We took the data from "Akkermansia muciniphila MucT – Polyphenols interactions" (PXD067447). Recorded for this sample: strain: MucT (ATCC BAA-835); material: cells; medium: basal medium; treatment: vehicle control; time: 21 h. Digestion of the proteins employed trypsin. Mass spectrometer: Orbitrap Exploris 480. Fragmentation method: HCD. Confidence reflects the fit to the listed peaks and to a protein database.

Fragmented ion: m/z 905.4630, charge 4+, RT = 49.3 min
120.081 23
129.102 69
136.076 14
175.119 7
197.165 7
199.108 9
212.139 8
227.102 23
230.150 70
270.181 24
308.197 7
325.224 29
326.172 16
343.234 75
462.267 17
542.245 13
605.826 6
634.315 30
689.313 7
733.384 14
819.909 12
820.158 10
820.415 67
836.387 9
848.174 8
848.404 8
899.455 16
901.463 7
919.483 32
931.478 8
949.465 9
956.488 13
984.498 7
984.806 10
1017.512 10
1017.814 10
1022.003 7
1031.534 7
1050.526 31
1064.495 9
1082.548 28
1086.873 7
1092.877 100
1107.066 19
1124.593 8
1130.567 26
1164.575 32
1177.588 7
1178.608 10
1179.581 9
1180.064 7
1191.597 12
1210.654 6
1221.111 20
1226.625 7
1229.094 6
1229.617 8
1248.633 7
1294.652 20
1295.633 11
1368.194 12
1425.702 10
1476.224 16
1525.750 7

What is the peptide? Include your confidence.
TKLPEVTDFFIDLGMSKEEVEKYVSVGDSVTR
Reliability: confident
Could also be: nothing close

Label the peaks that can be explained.
y29^3 = 1092.877 | b3 = 343.234 | b2 = 230.150 | y8 = 820.415 | y9 = 919.483 | y21^2 = 1164.575 | y19^2 = 1050.526 | y6 = 634.315 | b3-H2O = 325.224 | y10 = 1082.548 | y30^3 = 1130.567 | internal PE = 227.102 | F immonium = 120.081 | y23^2 = 1294.652 | y22^2 = 1221.111 | y20^2 = 1107.066 | y4 = 462.267 | internal PEV = 326.172 | y26^2 = 1476.224 | y7 = 733.384 | Y immonium = 136.076 | internal PEVTD = 542.245 | y17^2 = 956.488 | y24^2 = 1368.194 | y29^4 = 819.909 | y27^3 = 1017.512 | b10 = 1178.608 | y25^2 = 1425.702 | y29^4 M+1 = 820.158 | internal PE-CO = 199.108 | b2-H2O = 212.139 | y30^4 = 848.174 | y26^3 = 984.498 | b9 = 1031.534 | internal PEVTDF = 689.313 | y27^2 = 1525.750 | y9-H2O = 901.463 | y1 = 175.119 | y18^2 = 1022.003 | y11^2 = 605.826 | y11 = 1210.654